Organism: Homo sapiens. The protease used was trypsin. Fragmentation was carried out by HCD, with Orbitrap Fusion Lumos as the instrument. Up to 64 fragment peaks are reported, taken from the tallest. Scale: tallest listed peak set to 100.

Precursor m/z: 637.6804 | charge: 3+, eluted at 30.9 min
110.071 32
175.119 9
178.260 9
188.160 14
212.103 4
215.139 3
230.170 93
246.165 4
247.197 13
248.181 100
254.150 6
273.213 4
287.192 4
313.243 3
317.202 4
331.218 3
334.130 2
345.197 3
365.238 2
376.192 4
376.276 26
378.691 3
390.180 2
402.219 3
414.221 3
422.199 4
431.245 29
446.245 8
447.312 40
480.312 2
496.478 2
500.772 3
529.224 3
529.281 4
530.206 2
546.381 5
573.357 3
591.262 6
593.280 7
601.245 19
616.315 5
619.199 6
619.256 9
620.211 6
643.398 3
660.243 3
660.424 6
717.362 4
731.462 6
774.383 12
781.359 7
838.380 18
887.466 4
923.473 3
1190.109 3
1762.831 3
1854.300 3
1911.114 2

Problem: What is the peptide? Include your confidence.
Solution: (+229.16)-DTM(+15.99)STGLTGAANVAK(+229.16)
Confidence: secure, 99%

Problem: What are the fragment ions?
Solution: 230.170 cleaved tag; 317.202 a1; 345.197 b1; 376.276 y1; 446.245 b2; 447.312 y2; 529.281 b3-64; 546.381 y3; 593.280 b3; 616.315 b4-64; 643.398 y4-17; 660.424 y4; 717.362 b5-64; 731.462 y5; 774.383 b6-64; 781.359 b5; 838.380 b6; 887.466 b7-64

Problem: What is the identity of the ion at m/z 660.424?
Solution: mz=660.424; ion=y4; description=the last 4 residues (NVAK), charge 1+

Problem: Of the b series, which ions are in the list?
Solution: b1, b2, b3, b5 and b6.

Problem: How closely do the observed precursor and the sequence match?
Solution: theoretical_mz=637.6801; error=+0.5 ppm.